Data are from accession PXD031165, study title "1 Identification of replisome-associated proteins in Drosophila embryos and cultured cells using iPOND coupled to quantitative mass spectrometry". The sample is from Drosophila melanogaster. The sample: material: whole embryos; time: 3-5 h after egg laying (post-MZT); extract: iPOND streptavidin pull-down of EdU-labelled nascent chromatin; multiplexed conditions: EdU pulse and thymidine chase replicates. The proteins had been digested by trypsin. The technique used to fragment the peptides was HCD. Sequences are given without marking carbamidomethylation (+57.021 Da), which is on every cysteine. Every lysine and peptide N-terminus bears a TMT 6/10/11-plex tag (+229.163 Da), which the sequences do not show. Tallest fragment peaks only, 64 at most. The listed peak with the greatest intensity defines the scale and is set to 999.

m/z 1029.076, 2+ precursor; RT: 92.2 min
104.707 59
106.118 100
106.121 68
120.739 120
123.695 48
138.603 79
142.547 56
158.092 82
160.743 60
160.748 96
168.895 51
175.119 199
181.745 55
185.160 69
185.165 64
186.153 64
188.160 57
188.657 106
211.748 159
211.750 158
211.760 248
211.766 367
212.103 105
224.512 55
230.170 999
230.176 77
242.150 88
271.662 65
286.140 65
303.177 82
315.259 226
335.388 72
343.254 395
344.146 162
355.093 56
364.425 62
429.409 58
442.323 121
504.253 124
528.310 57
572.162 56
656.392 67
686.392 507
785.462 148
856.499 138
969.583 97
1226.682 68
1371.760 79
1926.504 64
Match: LVEDVALLQTIESNQR 0.99
Calculated mass: 2056.1367 Da
Backbone bonds with an ion: 9 of 15
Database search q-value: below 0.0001
Protein: RanBP21 (Ranbp21, Q9BP41)
Species: Drosophila melanogaster
Observed mass: 2056.137 Da
Peak annotations: y1-NH3 158.092; y1 175.119; tag ion 230.170; DVA internal 286.140; y2 303.177; a1 315.259; b1 343.254; VED internal 344.146; b2 442.323; y4 504.253; b4 686.392; b5 785.462; b6 856.499; b7 969.583; y12 1371.760